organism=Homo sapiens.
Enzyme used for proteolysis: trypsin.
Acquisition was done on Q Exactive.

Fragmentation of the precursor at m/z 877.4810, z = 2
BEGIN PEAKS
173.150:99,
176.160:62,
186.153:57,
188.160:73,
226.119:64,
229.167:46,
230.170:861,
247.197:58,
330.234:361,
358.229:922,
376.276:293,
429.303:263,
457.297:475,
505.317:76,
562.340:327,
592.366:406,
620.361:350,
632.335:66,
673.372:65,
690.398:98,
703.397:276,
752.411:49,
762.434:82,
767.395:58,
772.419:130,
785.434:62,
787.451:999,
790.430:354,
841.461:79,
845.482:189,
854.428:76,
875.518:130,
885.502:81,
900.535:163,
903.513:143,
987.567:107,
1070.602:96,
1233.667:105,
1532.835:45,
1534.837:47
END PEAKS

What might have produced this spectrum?
[TMT6plex]-QVYM[Oxidation]SLPQGEK[TMT6plex] [near certain]

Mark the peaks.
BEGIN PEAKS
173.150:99 [unknown],
176.160:62 [unknown],
186.153:57 [unknown],
188.160:73 [unknown],
226.119:64 [PQ internal],
229.167:46 [unknown],
230.170:861 [tag ion],
247.197:58 [unknown],
330.234:361 [a1],
358.229:922 [b1],
376.276:293 [y1],
429.303:263 [a2],
457.297:475 [b2],
505.317:76 [y2],
562.340:327 [y3],
592.366:406 [a3],
620.361:350 [b3],
632.335:66 [unknown],
673.372:65 [y4-NH3],
690.398:98 [y4],
703.397:276 [b4-CH4SO],
752.411:49 [unknown],
762.434:82 [unknown],
767.395:58 [b4],
772.419:130 [unknown],
785.434:62 [unknown],
787.451:999 [y5],
790.430:354 [b5-CH4SO],
841.461:79 [unknown],
845.482:189 [prec-CH4SO 2+],
854.428:76 [b5],
875.518:130 [unknown],
885.502:81 [unknown],
900.535:163 [y6],
903.513:143 [b6-CH4SO],
987.567:107 [y7],
1070.602:96 [y8-CH4SO],
1233.667:105 [y9-CH4SO],
1532.835:45 [unknown],
1534.837:47 [unknown]
END PEAKS